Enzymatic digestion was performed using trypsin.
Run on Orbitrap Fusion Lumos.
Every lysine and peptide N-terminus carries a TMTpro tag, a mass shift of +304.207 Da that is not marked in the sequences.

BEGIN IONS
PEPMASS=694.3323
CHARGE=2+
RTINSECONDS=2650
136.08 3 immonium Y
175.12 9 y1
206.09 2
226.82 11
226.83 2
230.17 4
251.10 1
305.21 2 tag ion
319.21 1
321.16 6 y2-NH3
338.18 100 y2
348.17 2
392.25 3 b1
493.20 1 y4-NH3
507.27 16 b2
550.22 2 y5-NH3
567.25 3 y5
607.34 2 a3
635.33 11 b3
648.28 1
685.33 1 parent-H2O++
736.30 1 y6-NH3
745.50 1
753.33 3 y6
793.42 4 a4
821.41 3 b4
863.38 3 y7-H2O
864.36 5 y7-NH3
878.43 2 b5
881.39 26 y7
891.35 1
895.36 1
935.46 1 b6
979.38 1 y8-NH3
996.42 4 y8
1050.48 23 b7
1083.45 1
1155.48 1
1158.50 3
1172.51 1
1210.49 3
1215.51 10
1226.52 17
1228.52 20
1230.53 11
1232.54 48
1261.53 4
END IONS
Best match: SDQWGGDYR (confident, 99%)
Mods: only the fixed ones
Elemental formula: C54[13C]7H87N15[15N]2O20
Mass error: +0.8 ppm
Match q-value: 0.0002